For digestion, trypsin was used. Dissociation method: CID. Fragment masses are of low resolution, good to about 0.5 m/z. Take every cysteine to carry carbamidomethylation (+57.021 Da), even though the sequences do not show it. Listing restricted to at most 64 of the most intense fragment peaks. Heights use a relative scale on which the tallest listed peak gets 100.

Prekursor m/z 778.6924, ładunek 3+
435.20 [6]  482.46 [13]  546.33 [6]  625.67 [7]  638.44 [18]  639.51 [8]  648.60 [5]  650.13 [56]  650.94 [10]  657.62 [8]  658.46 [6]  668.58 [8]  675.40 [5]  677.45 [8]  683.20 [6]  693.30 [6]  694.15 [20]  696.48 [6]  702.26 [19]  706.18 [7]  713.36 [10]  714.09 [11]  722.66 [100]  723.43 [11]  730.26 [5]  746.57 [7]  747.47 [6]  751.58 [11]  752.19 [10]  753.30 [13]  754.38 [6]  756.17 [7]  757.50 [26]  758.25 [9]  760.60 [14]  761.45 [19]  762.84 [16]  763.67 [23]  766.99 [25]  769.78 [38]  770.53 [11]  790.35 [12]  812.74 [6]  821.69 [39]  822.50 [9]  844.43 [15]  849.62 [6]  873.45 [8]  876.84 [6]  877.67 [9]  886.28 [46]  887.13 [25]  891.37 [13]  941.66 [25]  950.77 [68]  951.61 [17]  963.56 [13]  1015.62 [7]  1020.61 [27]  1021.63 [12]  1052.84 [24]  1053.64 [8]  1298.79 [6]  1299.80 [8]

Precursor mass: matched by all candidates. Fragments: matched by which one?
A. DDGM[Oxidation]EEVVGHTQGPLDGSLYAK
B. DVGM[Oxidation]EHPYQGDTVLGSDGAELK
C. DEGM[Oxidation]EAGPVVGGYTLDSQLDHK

Pick A, DDGM[Oxidation]EEVVGHTQGPLDGSLYAK. Per candidate, the matched b and y ions number 17 for A, 1 for B and 2 for C.

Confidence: 0.99
Peak annotations: b4 at 435.20, y9²⁺ at 482.46, y6 at 638.44, y6 isotope at 639.51, b6 at 693.30, y13²⁺ at 694.15, y20³⁺ at 702.26, y14-H2O²⁺ at 713.36, y14²⁺ at 722.66, y7 at 753.30, y7 isotope at 754.38, y16²⁺ at 821.69, b8-H2O at 873.45, b17²⁺ or y17-NH3²⁺ at 877.67, y17²⁺ at 886.28, b8 at 891.37, y18-H2O²⁺ at 941.66, y18²⁺ at 950.77, y9 at 963.56, y10 at 1020.61, y10 isotope at 1021.63, y20²⁺ at 1052.84